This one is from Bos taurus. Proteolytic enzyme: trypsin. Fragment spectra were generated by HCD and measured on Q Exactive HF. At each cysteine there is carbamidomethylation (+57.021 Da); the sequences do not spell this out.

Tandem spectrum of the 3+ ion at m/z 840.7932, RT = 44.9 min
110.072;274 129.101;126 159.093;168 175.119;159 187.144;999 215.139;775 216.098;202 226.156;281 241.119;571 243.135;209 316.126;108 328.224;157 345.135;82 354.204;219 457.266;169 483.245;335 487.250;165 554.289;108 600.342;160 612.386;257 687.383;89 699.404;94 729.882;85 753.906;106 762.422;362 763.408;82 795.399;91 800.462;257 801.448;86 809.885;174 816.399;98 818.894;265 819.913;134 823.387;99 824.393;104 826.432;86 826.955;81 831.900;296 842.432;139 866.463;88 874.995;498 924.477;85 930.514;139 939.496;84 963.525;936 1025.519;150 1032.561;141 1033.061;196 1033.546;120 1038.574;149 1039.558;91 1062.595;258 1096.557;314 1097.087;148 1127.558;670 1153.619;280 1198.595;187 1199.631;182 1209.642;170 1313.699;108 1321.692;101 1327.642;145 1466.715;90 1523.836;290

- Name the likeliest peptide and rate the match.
  * TILEWEPKPINHVYTVQISPR 0.99

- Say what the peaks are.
  110.072: imm(H)
159.093: imm(W)
175.119: y1
187.144: a2
215.139: b2
226.156: PK internal
243.135: LE internal
328.224: b3
457.266: b4
600.342: y5
753.906: y13-NH3++
762.422: y13++
800.462: y7
874.995: y15++
930.514: y16-H2O++
963.525: y8
1032.561: y17++
1033.061: y17++ isotope
1062.595: y9
1097.087: y18++
1153.619: y19++
1313.699: y11
1523.836: y13

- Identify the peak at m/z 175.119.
  Peak at m/z 175.119, assigned y1: the last residue (R), charge 1+.

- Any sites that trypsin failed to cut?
  It has none.

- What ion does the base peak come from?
  mz=187.144; ion=a2; description=the first 2 residues (TI), charge 1+, minus CO

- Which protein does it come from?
  Tissue factor (F3, P30931), residues 53 to 73.